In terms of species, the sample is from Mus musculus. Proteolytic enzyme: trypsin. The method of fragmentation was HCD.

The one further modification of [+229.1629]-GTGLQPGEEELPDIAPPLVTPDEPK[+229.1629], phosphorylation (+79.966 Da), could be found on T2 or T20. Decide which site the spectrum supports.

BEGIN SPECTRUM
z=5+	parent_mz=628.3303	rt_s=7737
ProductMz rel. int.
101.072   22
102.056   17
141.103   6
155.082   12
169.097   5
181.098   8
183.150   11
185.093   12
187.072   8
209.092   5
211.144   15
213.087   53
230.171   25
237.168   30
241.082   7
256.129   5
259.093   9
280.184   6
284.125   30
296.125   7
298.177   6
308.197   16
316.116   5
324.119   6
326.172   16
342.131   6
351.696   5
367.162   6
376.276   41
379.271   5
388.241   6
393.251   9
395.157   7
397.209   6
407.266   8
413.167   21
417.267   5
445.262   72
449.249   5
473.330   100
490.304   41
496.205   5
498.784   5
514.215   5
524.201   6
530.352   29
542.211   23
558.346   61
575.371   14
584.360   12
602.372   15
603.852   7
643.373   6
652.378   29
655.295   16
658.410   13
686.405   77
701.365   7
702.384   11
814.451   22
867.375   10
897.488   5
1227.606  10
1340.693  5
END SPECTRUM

Looking at b3 at 445.262, b4 at 558.346 and b5 at 686.405, the match is with T20, not with T2. Site = T20; peptide = [+229.1629]-GTGLQPGEEELPDIAPPLVT[+79.9663]PDEPK[+229.1629].

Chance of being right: 99%
Annotated peaks: 101.072 [immonium Q] | 102.056 [immonium E] | 141.103 [internal AP-CO] | 155.082 [internal PG] | 169.097 [internal AP] | 183.150 [internal LP-CO] | 185.093 [internal PD-CO] | 187.072 [internal GE] | 211.144 [internal LP] | 213.087 [internal PD] | 230.171 [whole tag] | 237.168 [y2++] | 241.082 [internal EE-H2O] | 259.093 [internal EE] | 284.125 [internal PGE] | 308.197 [internal PPL] | 316.116 [internal GEE] | 324.119 [internal PDE-H2O] | 326.172 [internal LPD] | 342.131 [internal PDE] | 376.276 [y1] | 388.241 [b2] | 397.209 [internal PDIA] | 407.266 [internal PPLV] | 413.167 [internal PGEE] | 417.267 [a3] | 445.262 [b3] | 449.249 [y6-H3PO4++] | 473.330 [y2] | 498.784 [y7-H3PO4++] | 530.352 [a4] | 542.211 [internal PGEEE] | 558.346 [b4] | 584.360 [y3-H2O] | 602.372 [y3] | 603.852 [y9-H3PO4++] | 652.378 [y10-H3PO4++] | 655.295 [internal PGEEEL] | 658.410 [a5] | 686.405 [b5] | 701.365 [y10++] | 814.451 [y5] | 897.488 [y6-H3PO4] | 1227.606 [b10] | 1340.693 [b11]